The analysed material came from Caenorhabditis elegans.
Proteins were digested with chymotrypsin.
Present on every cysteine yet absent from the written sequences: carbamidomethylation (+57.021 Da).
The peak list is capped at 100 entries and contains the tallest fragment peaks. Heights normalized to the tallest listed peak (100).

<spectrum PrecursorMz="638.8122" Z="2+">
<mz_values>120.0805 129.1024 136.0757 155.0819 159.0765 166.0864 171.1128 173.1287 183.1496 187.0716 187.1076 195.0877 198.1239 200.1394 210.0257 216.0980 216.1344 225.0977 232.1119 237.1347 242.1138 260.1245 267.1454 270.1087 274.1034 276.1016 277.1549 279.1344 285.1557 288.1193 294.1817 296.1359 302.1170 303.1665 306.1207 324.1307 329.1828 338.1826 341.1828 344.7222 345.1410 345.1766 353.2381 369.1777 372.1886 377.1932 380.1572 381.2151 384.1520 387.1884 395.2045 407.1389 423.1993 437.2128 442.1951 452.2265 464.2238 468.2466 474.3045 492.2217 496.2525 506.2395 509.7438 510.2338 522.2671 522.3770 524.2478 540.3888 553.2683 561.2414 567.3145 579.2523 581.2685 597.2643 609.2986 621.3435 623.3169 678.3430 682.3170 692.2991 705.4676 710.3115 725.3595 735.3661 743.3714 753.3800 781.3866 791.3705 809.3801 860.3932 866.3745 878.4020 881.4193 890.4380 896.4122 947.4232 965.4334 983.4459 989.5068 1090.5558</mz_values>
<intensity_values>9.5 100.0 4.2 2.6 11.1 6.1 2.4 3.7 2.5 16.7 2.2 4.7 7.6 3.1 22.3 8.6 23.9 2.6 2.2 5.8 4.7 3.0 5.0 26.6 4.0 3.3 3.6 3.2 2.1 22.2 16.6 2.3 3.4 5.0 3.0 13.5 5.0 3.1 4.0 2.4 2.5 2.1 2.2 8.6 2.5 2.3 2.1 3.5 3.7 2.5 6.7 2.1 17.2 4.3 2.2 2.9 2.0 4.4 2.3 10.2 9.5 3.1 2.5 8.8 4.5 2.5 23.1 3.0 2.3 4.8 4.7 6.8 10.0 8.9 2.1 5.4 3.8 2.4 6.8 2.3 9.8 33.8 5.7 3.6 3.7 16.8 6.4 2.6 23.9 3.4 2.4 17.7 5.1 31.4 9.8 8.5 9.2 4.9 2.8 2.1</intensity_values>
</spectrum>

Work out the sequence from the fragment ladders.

The 2+ precursor at m/z 638.8122 corresponds to a neutral mass of 1275.610 Da.

From a start of water plus a proton (19.018), the y ions read from the C-terminal end:
y1 166.0864: +147.0686 = F
y2 294.1817: +128.0953 = K
y3 381.2151: +87.0334 = S
y4 468.2466: +87.0315 = S
y5 567.3145: +99.0679 = V
y? 753.3800: +186.0655 = possibly W, or A + D, or E + G
y? 890.4380: +137.0580 = H
y? 989.5068: +99.0688 = V
y? 1090.5558: +101.0490 = T
What is left from the last y ion to MH+: 186.06 = possibly W, or A + D, or E + G

Series: b; read from: N-terminus; start: a proton (1.007):
b? 187.0716: +186.0643 = possibly W, or A + D, or E + G
b? 288.1193: +101.0477 = T
b? 387.1884: +99.0691 = V
b? 524.2478: +137.0594 = H
b? 581.2685: +57.0207 = G
b? 710.3115: +129.0430 = E
b? 809.3801: +99.0686 = V
b? 896.4122: +87.0321 = S
b? 983.4459: +87.0337 = S
Last b ion to MH+ minus water: 275.16 = possibly F + K

Result: [186.0643]TVHGEVSSKF, incomplete where a mass is shown.

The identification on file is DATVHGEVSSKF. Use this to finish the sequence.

186.0643: DA, 186.064 by calculation
Its calculated mass is 1275.610 Da, and the precursor gives 1275.610.

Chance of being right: 99%
Peaks accounted for:
* 166.09 = y1
* 294.18 = y2
* 381.22 = y3
* 468.25 = y4
* 567.31 = y5
* 753.38 = y7
* 377.19 = y7^2
* 890.44 = y8
* 989.51 = y9
* 1090.56 = y10
* 187.07 = b2
* 288.12 = b3
* 387.19 = b4
* 524.25 = b5
* 581.27 = b6
* 710.31 = b7
* 809.38 = b8
* 896.41 = b9
* 983.45 = b10
* 492.22 = b10^2
* 277.15 = y2-NH3
* 678.34 = y6-H2O
* 735.37 = y7-H2O
* 437.21 = y8-NH3^2
* 270.11 = b3-H2O
* 369.18 = b4-H2O
* 506.24 = b5-H2O
* 692.30 = b7-H2O
* 791.37 = b8-H2O
* 878.40 = b9-H2O
* 965.43 = b10-H2O
* 159.08 = a2
* 260.12 = a3
* 496.25 = a5
* 682.32 = a7
* 781.39 = a8
* 187.11 = int. VS
* 195.09 = int. HG
* 198.12 = int. SK-H2O
* 216.13 = int. SK
* 237.13 = int. VH
* 285.16 = int. SSK-H2O
* 303.17 = int. SSK
* 306.12 = int. HGE-H2O
* 324.13 = int. HGE
* 338.18 = int. TVH
* 395.20 = int. TVHG
* 423.20 = int. VHGE
* 120.08 = imm. F